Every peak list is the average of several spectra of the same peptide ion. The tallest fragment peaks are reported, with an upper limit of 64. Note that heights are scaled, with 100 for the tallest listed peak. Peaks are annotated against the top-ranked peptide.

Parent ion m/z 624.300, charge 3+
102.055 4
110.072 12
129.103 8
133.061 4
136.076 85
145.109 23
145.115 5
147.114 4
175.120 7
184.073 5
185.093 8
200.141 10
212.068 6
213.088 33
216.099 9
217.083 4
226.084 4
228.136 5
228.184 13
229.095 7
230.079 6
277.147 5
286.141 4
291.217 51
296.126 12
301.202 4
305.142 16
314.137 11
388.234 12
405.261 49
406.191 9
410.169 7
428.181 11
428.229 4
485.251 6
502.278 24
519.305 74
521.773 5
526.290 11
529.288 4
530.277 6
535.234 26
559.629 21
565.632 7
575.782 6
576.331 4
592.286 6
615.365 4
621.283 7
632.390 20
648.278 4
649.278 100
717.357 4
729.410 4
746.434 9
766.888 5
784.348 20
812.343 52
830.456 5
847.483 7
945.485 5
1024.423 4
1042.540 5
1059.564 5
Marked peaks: 649.278 = b4, 136.076 = imm. Y, 519.305 = y3, 812.343 = b5, 291.217 = y1, 405.261 = y2, 213.088 = PD internal, 535.234 = b3, 502.278 = y3-NH3, 145.109 = cleaved tag, 632.390 = y4, 784.348 = a5, 305.142 = b1, 296.126 = PDT-H2O internal, 388.234 = y2-NH3, 314.137 = PDT internal, 428.181 = PDTN internal, 200.141 = NI-CO internal, 406.191 = b2, 216.099 = TN internal, 746.434 = y5, 185.093 = PD-CO internal, 621.283 = a4, 229.095 = NN internal, 847.483 = y6, 521.773 = y8-NH3 2+, 945.485 = y7-NH3, 1059.564 = y8, 228.136 = NI internal, 277.147 = a1, 830.456 = y6-NH3, 1042.540 = y8-NH3, 217.083 = DT internal, 615.365 = y4-NH3, 102.055 = imm. E, 1024.423 = b7, 729.410 = y5-NH3
What it could be:
#1 (itraq4)-C(cam)TENYPDTNINNK(itraq4) | very high
Modified residues: an iTRAQ 4-plex tag on the N-terminus, carbamidomethylation on C1 and an iTRAQ 4-plex tag on K13 | Chemical formula: C72[13C]6H123N21[15N]2O28S | Monoisotopic mass: 1869.8771 Da | Share of listed intensity explained: 81% | Order not fixed by the main ion series: P6-D7

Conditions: Derived from Plasmodium falciparum. Fragmentation type: HCD.